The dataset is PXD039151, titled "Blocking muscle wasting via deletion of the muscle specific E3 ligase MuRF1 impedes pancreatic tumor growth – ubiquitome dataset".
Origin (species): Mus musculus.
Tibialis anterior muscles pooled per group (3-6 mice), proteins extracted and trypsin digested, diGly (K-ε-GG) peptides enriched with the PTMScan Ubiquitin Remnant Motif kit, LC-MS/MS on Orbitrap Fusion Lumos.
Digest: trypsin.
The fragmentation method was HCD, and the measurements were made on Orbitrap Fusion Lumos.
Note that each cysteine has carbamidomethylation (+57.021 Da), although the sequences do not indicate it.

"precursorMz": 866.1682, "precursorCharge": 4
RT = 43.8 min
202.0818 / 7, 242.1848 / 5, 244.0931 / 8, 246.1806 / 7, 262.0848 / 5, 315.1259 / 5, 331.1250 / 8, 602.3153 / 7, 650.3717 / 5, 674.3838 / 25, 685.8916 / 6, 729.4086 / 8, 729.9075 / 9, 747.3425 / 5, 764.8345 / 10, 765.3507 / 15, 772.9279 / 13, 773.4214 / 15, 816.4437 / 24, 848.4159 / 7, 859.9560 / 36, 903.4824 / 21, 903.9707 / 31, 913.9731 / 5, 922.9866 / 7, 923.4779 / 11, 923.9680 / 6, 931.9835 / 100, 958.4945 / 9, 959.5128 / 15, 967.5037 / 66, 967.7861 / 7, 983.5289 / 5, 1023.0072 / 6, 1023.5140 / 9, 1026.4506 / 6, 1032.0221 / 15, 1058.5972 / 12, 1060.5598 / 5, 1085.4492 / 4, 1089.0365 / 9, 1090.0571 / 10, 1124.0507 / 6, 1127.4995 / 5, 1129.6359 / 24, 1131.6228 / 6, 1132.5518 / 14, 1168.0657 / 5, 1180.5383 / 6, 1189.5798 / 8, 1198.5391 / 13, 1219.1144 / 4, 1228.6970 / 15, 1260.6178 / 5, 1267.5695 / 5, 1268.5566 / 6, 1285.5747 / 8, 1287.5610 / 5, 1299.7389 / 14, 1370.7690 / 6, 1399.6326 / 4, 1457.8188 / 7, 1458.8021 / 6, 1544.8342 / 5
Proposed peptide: LKDSGTYTCTASNEAGSSSSSAAVAVREPPSFVK (almost certain, 99%)
Monoisotopic mass: 3460.6416 Da | Precursor mass error: +0.6 ppm | Bonds covered: 22 of 33 | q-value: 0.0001 | Protein match: Titin (Ttn, A2ASS6) | Species: Mus musculus | Observed mass: 3460.644 Da | Order taken from the database: L1-K2, D3-T6, Y7-C9, R27-E28, P29-F32, V33-K34
Matched peaks:
  931.98 y19²⁺
  967.50 y20²⁺
  859.96 y17²⁺
  674.38 y6
  1129.64 y10
  816.44 y16²⁺
  903.48 y18²⁺
  959.51 y8
  1228.70 y11
  1032.02 y21²⁺
  1299.74 y12
  1132.55 y23²⁺
  772.93 y15²⁺
  1198.54 b11
  1058.60 y9
  923.48 y19-NH3²⁺
  764.83 b14²⁺
  1089.04 y22²⁺
  958.49 y20-H2O²⁺
  1023.51 y21-NH3²⁺
  729.91 y14²⁺ iso1
  1285.57 b12
  729.41 y14²⁺
  244.09 int NE
  331.13 int SNE
  922.99 y19-H2O²⁺
  1457.82 y14
  202.08 int SN
  246.18 y2
  602.32 b6
  848.42 b8-H2O
  1370.77 y13
  1023.01 y21-H2O²⁺
  1124.05 y23-NH3²⁺
  1026.45 b9
  685.89 y13²⁺
  1180.54 b11-H2O
  1268.56 b12-NH3
  1127.50 b10
  650.37 y12²⁺
  262.08 int TC
  242.18 b2
  1544.83 y15
  1267.57 b12-H2O
  1168.07 y24²⁺
  1399.63 b13